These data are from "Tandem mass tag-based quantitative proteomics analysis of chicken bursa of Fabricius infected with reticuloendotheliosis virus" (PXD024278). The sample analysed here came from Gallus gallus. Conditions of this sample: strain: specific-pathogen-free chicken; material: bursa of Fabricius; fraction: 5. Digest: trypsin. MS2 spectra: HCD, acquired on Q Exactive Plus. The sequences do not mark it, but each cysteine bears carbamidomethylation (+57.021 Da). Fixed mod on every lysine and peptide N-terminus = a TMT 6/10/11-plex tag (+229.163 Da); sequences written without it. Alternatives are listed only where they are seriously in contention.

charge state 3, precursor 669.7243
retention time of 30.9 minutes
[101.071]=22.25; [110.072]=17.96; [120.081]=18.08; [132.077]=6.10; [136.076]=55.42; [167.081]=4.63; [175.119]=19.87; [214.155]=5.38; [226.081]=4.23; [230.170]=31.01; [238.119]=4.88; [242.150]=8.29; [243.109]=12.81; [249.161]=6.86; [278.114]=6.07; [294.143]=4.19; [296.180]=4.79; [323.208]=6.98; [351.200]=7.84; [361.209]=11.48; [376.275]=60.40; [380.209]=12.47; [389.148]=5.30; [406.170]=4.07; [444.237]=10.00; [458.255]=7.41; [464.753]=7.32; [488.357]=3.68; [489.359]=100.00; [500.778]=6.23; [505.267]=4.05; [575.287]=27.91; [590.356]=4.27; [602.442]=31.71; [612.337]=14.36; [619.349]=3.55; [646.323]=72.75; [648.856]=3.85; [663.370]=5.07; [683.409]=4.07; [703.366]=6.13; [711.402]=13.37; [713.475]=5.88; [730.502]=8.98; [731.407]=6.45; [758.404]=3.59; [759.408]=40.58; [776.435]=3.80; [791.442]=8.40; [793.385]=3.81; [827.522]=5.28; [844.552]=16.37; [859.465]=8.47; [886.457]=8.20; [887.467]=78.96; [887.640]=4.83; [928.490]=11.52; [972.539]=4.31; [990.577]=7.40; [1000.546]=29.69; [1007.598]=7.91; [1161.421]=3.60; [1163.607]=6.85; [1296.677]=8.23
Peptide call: TEDALQLYNQIIK
Reliability: very high, 99%
Could also be: -
Modifications: only the fixed ones
Precursor error: +2.8 ppm
Share of listed intensity explained: 67%
Cleavages seen: 10 of 12
Precursor neutral mass: 2006.151 Da
Stretches of unproven order: T1-D3
Interpreted peaks: 376.28 -> y1+, 489.36 -> y2+, 602.44 -> y3+, 730.50 -> y4+, 844.55 -> y5+, 575.29 -> b3+, 646.32 -> b4+, 759.41 -> b5+, 887.47 -> b6+, 1000.55 -> b7+, 1163.61 -> b8+, 713.48 -> y4-NH3+, 827.52 -> y5-NH3+, 990.58 -> y6-NH3+, 214.16 -> LQ-CO internal, 242.15 -> LQ internal, 243.11 -> NQ internal, 278.11 -> YN internal, 406.17 -> YNQ internal, 101.07 -> imm Q, 136.08 -> imm Y, 230.17 -> intact tag